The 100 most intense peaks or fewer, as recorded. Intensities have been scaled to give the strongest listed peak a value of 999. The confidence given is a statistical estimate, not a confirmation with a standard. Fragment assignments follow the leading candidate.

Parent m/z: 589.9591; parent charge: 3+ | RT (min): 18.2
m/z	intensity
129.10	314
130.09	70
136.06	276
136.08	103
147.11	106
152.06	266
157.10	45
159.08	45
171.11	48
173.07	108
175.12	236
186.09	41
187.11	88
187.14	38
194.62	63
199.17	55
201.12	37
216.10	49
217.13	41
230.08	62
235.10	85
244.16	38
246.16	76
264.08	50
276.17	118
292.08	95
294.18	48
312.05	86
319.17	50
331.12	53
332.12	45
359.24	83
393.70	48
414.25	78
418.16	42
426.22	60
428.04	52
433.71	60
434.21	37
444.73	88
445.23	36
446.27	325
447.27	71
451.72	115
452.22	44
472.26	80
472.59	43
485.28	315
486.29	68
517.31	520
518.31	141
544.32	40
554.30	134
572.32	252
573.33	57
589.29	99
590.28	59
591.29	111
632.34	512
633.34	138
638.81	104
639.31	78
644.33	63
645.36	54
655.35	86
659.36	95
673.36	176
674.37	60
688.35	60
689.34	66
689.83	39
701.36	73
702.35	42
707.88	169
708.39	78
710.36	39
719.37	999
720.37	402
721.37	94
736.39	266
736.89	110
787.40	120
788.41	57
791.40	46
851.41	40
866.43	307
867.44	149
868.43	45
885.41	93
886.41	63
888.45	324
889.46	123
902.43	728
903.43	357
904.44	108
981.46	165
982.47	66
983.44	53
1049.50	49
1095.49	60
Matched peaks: 175.12 y1 +R, 246.16 y2 +A, 359.24 y3 +L, 446.27 y4 +S, 517.31 y5 +A, 632.34 y6 +D, 719.37 y7 +S, 866.43 y8 +F, 981.46 y9 +D, 414.25 b4, 485.28 b5 +A, 572.32 b6 +S, 673.36 b7 +T, 787.40 b8 +N, 902.43 b9 +D, 451.72 b9²⁺, 1049.50 b10 +F, 701.36 y7-H2O, 702.35 y7-NH3, 554.30 b6-H2O, 655.35 b7-H2O, 885.41 b9-NH3, 544.32 a6, 645.36 a7, 129.10 int VG-CO, 157.10 int VG, 159.08 int GT, 201.12 int SL, 216.10 int TN, 230.08 int ND, 235.10 int FS, 331.12 int TND, 418.16 int STND, 447.27 y4+i, 452.22 b9²⁺+i, 486.29 b5+i, 518.31 y5+i, 633.34 y6+i, 720.37 y7+i, 721.37 y7+2i, 788.41 b8+i, 867.44 y8+i, 886.41 b9-NH3+i, 903.43 b9+i, 904.44 b9+2i, 982.47 y9+i
Likeliest peptide: RVGTASTNDFSDASLAR - 0.99
Mods: none
Chemical formula: C72H118N24O28
Calculated monoisotopic mass: 1766.8547 Da
Mass error: +0.4 ppm
Protein: TldD/PmbA family protein (CCNA_02915, A0A0H3CB00)
Position in protein: 64-80
Organism: Caulobacter vibrioides
Neutral mass: 1766.855 Da

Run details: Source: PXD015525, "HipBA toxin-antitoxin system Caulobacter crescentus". This one is from Caulobacter vibrioides NA1000. Experimental condition: strain: NA1000; material: cells; genotype: wild type; time: exponential phase; medium: PYE; extract: SCX fraction, IMAC phosphopeptide enrichment. The proteins underwent trypsin digestion. Acquired on Q Exactive with HCD.